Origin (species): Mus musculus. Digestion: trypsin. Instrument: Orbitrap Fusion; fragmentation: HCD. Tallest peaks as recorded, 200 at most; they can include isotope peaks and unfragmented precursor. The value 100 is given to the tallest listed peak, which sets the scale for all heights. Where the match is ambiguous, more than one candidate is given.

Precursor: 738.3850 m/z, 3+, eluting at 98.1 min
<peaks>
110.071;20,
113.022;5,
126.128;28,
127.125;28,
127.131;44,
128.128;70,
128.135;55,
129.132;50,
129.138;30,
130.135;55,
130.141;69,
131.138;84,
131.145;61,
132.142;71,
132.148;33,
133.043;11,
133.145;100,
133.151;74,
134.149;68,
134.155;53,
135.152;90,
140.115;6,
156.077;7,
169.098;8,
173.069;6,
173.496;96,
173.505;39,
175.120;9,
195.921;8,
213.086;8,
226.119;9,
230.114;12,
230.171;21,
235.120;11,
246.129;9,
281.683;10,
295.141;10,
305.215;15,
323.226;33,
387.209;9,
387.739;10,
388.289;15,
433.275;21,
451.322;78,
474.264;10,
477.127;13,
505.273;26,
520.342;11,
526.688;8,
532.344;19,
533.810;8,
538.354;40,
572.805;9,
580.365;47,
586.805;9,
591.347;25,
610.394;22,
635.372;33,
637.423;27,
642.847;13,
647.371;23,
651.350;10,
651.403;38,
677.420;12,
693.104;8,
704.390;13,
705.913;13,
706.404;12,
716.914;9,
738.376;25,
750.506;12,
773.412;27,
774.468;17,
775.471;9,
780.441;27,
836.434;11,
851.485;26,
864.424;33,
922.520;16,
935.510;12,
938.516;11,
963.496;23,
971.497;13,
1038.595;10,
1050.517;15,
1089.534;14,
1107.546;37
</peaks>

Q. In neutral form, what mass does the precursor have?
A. 2212.133 Da, which is the difference m/z − 1.00728 multiplied by 3.

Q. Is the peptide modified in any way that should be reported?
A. Yes, modified as follows: a TMTpro tag on the N-terminus, carbamidomethylation on C6 and a TMTpro tag on K17.

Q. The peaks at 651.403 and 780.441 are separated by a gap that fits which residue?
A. The observed gap, 129.038, agrees with the residue mass of glutamate (E), 129.043.

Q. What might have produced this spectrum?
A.
1. [+304.2071]-GAVDGC[+57.0215]VSGPASAEAEK[+304.2071], 99%

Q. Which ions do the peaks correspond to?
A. reporter = 126.128 | reporter = 127.125 | reporter = 127.131 | reporter = 128.128 | reporter = 128.135 | reporter = 129.132 | reporter = 129.138 | reporter = 130.135 | reporter = 130.141 | reporter = 131.138 | reporter = 131.145 | reporter = 132.142 | reporter = 132.148 | immonium C(cam) = 133.043 | reporter = 133.145 | reporter = 133.151 | reporter = 134.149 | reporter = 134.155 | reporter = 135.152 | int GPA = 226.119 | int ASA = 230.114 | y2-H2O(2+) = 281.683 | tag ion = 305.215 | b2 = 433.275 | y1 = 451.322 | b3 = 532.344 | y2 = 580.365 | b4 = 647.371 | y3 = 651.403 | b5 = 704.390 | y4 = 780.441 | a6 = 836.434 | y5 = 851.485 | b6 = 864.424 | y6 = 938.516 | b7 = 963.496 | b8 = 1050.517 | b9-H2O = 1089.534 | b9 = 1107.546